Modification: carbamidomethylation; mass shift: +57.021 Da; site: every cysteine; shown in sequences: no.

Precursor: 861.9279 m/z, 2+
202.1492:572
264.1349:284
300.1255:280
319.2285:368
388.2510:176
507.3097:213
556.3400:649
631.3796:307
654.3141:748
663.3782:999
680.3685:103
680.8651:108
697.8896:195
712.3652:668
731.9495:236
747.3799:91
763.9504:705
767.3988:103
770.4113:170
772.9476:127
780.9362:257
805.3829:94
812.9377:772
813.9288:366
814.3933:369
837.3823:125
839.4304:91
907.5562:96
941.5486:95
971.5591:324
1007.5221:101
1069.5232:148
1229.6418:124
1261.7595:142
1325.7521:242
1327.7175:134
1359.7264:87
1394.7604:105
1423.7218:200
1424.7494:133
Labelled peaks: 319.2285 y_3+ +PAK[+4.0251], 654.3141 y_6+ +PAS[+79.9663], 767.3988 y_7+ +L, 1423.7218 y_13+, 712.3652 y_13++, 300.1255 b_2+ +K[+4.0251]S[+79.9663], 1069.5232 b_9+, 388.2510 y_4-H3PO4+, 556.3400 y_6-H3PO4+, 1325.7521 y_13-H3PO4+, 1359.7264 y_13-CH4SO+, 663.3782 y_13-H3PO4++, 680.3685 y_13-CH4SO++, 202.1492 b_2-H3PO4+, 971.5591 b_9-H3PO4+, 812.9377 prec-H3PO4++, 680.8651 y_13-CH4SO++ isotope
Sequences that fit:
#1 K[+4.0251]S[+79.9663]PPTTM[+15.9949]LLPAS[+79.9663]PAK[+4.0251] - 0.75
Neutral mass: 1721.841 Da

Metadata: The specimen is from Homo sapiens. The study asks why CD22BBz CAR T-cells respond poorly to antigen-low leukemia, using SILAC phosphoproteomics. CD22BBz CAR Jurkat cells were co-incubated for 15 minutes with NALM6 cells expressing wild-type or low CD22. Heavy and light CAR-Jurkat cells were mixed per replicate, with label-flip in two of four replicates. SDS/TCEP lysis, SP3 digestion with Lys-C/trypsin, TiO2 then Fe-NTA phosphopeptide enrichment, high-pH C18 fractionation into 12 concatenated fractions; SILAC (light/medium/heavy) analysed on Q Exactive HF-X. Sample details: strain: Jurkat (CD22BBz CAR clone) co-incubated with NALM6; material: cells; time: 15 min co-incubation; extract: phosphopeptides (TiO2 and Fe-NTA enrichment); fraction: high pH fraction 6. Proteins were proteolysed with trypsin. MS/MS on Q Exactive HF-X, fragmentation by HCD.